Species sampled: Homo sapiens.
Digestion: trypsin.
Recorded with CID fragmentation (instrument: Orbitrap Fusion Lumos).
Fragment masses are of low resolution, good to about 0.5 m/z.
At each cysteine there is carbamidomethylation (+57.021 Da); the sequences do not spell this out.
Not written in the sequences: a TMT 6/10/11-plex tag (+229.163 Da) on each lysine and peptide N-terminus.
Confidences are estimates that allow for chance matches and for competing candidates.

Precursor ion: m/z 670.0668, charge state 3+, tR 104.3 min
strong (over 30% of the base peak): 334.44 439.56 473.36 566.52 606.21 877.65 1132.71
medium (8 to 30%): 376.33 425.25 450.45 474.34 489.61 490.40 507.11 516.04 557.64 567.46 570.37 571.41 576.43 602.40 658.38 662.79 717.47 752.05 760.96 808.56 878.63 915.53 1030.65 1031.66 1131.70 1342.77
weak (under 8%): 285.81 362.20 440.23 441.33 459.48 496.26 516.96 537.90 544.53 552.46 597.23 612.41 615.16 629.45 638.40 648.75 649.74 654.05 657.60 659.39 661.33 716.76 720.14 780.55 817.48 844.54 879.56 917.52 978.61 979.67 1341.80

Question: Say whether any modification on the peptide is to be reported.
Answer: Nope.

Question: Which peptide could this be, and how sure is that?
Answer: GSGAGVGTTLTPLPPPK (almost certain)

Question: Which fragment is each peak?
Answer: 376.33 = y1, 473.36 = y2, 570.37 = y3, 285.81 = y3^2+, 334.44 = y4^2+, 780.55 = y5, 877.65 = y6, 439.56 = y6^2+, 978.61 = y7, 658.38 = b6, 917.52 = b9, 459.48 = b9^2+, 1030.65 = b10, 516.04 = b10^2+, 1131.70 = b11, 566.52 = b11^2+, 1341.80 = b13, 720.14 = b14^2+, 552.46 = y3-H2O, 638.40 = y10-H2O^2+, 450.45 = b9-H2O^2+, 507.11 = b10-H2O^2+, 557.64 = b11-H2O^2+, 606.21 = b12-H2O^2+, 571.41 = y3 M+1, 659.39 = b6 M+1